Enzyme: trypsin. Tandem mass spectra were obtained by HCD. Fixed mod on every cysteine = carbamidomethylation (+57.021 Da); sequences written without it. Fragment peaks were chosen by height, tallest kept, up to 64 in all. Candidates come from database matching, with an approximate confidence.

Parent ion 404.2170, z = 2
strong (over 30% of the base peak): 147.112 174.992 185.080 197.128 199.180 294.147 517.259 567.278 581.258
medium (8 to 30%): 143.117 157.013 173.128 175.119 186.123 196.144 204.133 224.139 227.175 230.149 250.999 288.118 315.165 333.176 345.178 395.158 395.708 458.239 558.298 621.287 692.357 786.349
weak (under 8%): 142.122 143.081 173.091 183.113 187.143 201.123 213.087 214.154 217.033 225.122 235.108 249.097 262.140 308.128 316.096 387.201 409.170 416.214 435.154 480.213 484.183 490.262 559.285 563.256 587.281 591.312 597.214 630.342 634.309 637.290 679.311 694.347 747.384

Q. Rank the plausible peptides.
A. LITADM(+15.99)K
Certainty: firm, 99%

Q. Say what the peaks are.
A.
| m/z | ion |
|---|---|
| 147.112 | y1 |
| 294.147 | y2 |
| 409.170 | y3 |
| 480.213 | y4 |
| 581.258 | y5 |
| 694.347 | y6 |
| 227.175 | b2 |
| 230.149 | y2-CH4SO |
| 345.178 | y3-CH4SO |
| 416.214 | y4-CH4SO |
| 517.259 | y5-CH4SO |
| 630.342 | y6-CH4SO |
| 199.180 | a2 |
| 288.118 | internal TAD |
| 435.154 | internal TADM(+15.99) |

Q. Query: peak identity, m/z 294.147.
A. m/z: 294.147 | Ion: y2 | Description: the last 2 residues (MK), charge 1+

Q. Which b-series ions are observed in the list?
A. b2.

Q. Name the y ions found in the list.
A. y1, y2, y3, y4, y5 and y6.

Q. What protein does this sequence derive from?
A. BMP family ABC transporter substrate-binding protein (B9G79_16100, A0A1Z3NBX7, Bdellovibrio bacteriovorus), residues 296 to 302.